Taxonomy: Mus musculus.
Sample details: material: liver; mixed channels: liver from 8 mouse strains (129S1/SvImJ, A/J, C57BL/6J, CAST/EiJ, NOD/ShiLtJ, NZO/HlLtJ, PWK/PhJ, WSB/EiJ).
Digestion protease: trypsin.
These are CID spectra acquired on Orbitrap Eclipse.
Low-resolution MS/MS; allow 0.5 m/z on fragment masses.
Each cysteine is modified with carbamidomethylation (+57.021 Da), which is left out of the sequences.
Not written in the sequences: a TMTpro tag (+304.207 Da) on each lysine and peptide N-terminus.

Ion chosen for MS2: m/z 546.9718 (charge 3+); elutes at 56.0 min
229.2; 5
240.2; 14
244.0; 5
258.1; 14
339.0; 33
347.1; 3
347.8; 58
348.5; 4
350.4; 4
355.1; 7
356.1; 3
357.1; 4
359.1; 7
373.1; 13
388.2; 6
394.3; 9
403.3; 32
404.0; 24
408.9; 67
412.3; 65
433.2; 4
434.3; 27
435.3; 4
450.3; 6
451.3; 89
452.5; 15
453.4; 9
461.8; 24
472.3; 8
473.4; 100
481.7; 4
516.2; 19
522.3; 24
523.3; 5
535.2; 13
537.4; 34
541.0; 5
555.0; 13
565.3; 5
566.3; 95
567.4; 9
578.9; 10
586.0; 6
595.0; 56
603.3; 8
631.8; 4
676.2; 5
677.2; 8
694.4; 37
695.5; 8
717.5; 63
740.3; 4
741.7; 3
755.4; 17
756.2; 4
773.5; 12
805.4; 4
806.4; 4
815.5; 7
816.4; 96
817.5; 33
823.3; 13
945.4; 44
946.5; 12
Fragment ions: 451.3 -> y1+ +K; 566.3 -> y2+ +D; 694.4 -> y3+ +Q; 347.8 -> y3++; 823.3 -> y4+ +E; 412.3 -> y4++; 461.8 -> y5++ +V; 555.0 -> y6++ +W; 603.3 -> y7++ +P; 816.4 -> b4+; 408.9 -> b4++; 945.4 -> b5+ +E; 473.4 -> b5++; 537.4 -> b6++ +Q; 595.0 -> b7++ +D; 805.4 -> y4-H2O+; 434.3 -> b1+ or y1-NH3+; 567.4 -> y2+ isotope; 695.5 -> y3+ isotope; 817.5 -> b4+ isotope; 946.5 -> b5+ isotope
Best candidate: EPWVEQDK 99%
PTMs: only the fixed ones; Chemical formula: C62[13C]14H117N13[15N]4O22; Source protein: 4-hydroxyphenylpyruvate dioxygenase (Hpd, P49429); Position in protein: 120-127; Organism: Mus musculus; Residues the ladder does not order: none